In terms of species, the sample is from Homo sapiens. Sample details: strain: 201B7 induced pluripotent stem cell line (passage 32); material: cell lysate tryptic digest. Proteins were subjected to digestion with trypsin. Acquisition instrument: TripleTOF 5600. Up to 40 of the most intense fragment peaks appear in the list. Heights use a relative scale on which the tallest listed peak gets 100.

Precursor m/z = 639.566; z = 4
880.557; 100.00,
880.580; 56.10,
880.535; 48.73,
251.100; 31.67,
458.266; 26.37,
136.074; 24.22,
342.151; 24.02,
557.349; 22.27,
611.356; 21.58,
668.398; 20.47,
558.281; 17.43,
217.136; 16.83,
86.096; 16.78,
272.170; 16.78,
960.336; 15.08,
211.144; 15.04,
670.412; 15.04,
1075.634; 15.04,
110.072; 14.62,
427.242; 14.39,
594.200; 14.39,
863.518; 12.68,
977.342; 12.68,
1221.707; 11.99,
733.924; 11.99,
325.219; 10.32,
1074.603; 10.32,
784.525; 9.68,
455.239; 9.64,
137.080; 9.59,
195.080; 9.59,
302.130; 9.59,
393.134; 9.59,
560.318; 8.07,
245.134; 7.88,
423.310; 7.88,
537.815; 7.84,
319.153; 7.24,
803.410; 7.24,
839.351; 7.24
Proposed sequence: DYNNSYYGLMLFGHPLLVSVPR
Match confidence: probable
Lower-ranked matches: n/a
Molecular formula: C119H175N29O32S
Monoisotopic mass: 2554.2679 Da
Matched intensity: 58%
Source protein: Ubiquitin carboxyl-terminal hydrolase 11 (USP11, P51784)
Protein's organism: Homo sapiens
Neutral mass: 2554.235 Da
Order not fixed by the main ion series: D1-N3, N4-S5, Y6-G8, L9-L11, G13-H14, P15-L16, S19-V20, P21-R22
Peak assignments: y2 = 272.170, y4 = 458.266, y5 = 557.349, y6 = 670.412, y8 = 880.557, y10²⁺ = 537.815, y11 = 1221.707, y11²⁺ = 611.356, b3 = 393.134, b5 = 594.200, b8 = 977.342, y8-NH3 = 863.518, b8-NH3 = 960.336, a2 = 251.100, PL internal = 211.144, FGH internal = 342.151, LFGH internal = 455.239, imm. L/I = 86.096, imm. H = 110.072, imm. Y = 136.074